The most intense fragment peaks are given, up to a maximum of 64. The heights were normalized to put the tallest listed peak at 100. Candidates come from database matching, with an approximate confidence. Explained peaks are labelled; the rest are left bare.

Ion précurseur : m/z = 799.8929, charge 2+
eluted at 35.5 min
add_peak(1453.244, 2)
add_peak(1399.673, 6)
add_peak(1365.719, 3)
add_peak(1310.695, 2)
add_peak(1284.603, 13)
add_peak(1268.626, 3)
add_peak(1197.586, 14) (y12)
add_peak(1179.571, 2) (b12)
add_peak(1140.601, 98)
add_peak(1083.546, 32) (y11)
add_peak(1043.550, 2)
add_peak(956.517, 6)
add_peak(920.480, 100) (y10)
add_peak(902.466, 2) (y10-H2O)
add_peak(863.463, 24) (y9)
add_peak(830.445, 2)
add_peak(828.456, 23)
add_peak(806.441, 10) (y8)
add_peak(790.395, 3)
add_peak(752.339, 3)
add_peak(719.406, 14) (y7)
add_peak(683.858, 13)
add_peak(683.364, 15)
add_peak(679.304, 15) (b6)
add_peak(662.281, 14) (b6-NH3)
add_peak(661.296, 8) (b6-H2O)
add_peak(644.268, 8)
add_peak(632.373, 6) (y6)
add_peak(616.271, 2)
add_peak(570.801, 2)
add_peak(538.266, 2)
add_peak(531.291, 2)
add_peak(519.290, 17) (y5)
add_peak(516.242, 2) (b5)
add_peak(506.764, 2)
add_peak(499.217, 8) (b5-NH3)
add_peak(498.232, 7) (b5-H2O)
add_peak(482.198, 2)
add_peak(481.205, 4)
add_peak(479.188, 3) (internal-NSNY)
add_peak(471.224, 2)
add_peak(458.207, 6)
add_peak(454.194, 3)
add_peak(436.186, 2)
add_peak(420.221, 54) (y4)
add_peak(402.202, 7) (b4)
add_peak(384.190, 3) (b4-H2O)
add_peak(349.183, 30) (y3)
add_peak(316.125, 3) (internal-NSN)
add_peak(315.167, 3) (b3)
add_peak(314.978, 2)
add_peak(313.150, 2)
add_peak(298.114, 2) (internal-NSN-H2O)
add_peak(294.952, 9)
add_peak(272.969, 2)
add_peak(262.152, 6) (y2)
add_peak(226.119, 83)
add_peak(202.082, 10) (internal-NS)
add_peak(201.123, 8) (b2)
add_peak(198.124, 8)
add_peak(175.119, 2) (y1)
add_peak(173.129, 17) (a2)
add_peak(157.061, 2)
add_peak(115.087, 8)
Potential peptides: {"SLNSNYGGSSLVASSR": "99%"}
Modifications: none; Molecular formula: C65H107N21O26; Calculated monoisotopic mass: 1597.7696 Da; Precursor mass error: +1.0 ppm; Intensity explained: 55%; Bonds covered: 14 of 15; From protein: Transcription factor 12 (TCF12, Q99081); Taxon: Homo sapiens; Measured neutral mass: 1597.771 Da; Residues the ladder does not order: S1-L2

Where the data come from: The origin of the sample is Homo sapiens. Method used for fragmentation: HCD.